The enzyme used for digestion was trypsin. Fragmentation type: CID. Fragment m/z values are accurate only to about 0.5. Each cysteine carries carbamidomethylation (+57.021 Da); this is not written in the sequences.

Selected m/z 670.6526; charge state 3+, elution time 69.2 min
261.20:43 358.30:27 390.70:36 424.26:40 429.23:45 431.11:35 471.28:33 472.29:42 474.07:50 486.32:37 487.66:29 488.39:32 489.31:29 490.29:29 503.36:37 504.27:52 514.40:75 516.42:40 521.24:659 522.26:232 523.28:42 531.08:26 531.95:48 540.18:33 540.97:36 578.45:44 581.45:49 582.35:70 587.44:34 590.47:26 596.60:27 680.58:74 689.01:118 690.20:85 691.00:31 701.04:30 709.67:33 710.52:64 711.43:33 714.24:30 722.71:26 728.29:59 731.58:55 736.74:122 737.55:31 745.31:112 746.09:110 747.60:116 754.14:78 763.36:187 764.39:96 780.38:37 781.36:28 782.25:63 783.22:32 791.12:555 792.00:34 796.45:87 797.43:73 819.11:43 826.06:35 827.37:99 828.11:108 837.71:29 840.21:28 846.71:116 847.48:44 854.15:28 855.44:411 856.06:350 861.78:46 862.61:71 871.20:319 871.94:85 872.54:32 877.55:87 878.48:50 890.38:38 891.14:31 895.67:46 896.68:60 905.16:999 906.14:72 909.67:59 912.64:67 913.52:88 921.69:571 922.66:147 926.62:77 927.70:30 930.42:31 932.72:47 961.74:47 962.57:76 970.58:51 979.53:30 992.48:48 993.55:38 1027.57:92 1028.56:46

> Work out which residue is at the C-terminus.
Lysine [K].

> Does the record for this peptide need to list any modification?
None to report.

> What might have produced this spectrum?
APTSFKEEQDNELPYNK
Estimated probability: 0.99

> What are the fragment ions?
y3 (424.26), y4 (521.24), y6 (763.36), y7 (877.55), y8 (992.48), y13^2 (827.37), y14^2 (871.20), y15^2 (921.69), b8 (890.38), b12^2 (689.01), b13-18^2 or b13-17^2 (736.74), y4 iso1 (522.26), y6 iso1 (764.39), y7 iso1 (878.48), y8 iso1 (993.55)

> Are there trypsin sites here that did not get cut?
1 skipped, after K6.

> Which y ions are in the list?
y3, y4, y6, y7, y8, y13, y14 and y15.

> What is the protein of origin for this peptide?
S1/P1 Nuclease (Bd0441, Q6MQM4, Bdellovibrio bacteriovorus), residues 149 to 165.